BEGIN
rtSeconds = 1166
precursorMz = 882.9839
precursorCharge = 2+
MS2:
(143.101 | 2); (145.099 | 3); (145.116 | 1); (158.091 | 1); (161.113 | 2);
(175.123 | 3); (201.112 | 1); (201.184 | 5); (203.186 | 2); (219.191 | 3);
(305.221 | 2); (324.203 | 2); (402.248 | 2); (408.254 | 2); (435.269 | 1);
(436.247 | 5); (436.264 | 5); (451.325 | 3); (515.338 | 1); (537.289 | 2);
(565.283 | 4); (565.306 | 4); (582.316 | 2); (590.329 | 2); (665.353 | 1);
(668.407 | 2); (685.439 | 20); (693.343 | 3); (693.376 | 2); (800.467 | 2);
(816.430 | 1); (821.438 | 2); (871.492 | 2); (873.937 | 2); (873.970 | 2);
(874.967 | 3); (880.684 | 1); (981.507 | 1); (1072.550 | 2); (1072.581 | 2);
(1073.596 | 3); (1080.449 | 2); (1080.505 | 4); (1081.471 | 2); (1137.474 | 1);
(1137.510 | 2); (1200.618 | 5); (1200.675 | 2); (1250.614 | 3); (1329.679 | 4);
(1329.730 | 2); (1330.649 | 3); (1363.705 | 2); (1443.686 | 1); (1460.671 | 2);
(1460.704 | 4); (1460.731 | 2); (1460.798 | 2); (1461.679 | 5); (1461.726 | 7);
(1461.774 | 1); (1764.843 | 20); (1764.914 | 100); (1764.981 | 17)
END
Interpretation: [+304.2054]-MEQGGSADGILQVR, near certain
Modifications: an iTRAQ 8-plex tag on the N-terminus
Chemical formula: C66[13C]7H125N22[15N]O25S
Theoretical neutral mass: 1763.9143 Da
Mass error: +22.1 ppm
Bonds covered: 10 of 13
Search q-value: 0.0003
Fragment annotation: 685.439 y6, 1200.618 y12, 436.247 b1, 565.306 b2, 1080.505 b8, 1329.679 y13, 693.343 b3, 175.123 y1, 1250.614 b10, 1137.510 b9, 871.492 y8, 1072.581 y11, 668.407 y6-NH3, 800.467 y7, 873.970 precursor-H2O++, 402.248 y3, 1363.705 b11, 408.254 a1, 665.353 y13++, 158.091 y1-NH3, 515.338 y4

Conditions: Material from Arachis hypogaea was analysed. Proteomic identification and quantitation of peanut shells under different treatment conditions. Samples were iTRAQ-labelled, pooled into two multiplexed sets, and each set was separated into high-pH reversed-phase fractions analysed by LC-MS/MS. Protease for the digest: trypsin. Measured on TripleTOF 5600.